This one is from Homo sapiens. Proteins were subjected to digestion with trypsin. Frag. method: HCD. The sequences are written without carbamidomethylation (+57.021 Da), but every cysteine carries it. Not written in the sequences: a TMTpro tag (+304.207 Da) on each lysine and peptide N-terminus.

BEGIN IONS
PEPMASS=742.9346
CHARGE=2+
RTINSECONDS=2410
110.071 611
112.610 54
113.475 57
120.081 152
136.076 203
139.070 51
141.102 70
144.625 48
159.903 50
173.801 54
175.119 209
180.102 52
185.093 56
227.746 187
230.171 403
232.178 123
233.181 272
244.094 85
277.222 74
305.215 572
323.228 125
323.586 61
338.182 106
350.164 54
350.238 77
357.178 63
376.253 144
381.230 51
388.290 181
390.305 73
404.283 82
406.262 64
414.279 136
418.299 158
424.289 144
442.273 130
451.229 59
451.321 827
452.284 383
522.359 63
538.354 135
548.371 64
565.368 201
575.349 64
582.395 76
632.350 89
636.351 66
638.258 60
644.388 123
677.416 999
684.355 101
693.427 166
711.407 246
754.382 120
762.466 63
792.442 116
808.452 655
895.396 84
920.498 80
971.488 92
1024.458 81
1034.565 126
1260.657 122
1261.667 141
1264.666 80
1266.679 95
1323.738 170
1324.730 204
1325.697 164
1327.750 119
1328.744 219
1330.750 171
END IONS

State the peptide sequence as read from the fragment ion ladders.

The precursor at m/z 742.9346 with charge 2+ has a neutral mass of 1483.855 Da.

Starting from water plus a proton (19.018), the y series reads from the C-terminus:
y1 451.321: +432.303 = K(+304.21)
y3 677.416: +226.095 = a gap that fits E + P (order open)
y4 792.442: +115.026 = D
y5 920.498: +128.056 = Q
Delta mass, final y ion to intact peptide (MH+): 564.36 = a gap that fits F + L/I, after taking off the terminal +304.21 (order open)

b series, N-terminal residue first, counted from a proton (1.007):
b1 452.284: +451.277 = F with the terminal +304.21
b2 565.368: +113.084 = L/I
b3 693.427: +128.059 = Q
b4 808.452: +115.025 = D
From the final b ion to the full peptide (MH+, water subtracted): 658.40 = an open gap

Putting the steps together: FLQD<226.095>K. This is not a full sequence. L is written for L/I.

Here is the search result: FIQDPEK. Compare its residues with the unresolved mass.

PE weighs 226.095, for the gap of 226.095.
Peptide mass: 1483.853 Da (calculated).

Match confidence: 0.90
Matched peaks:
677.42	y3
451.32	y1
808.45	b4
305.22	whole tag
452.28	b1
565.37	b2
693.43	b3
120.08	F immonium
424.29	a1
792.44	y4
920.50	y5
357.18	int. IQD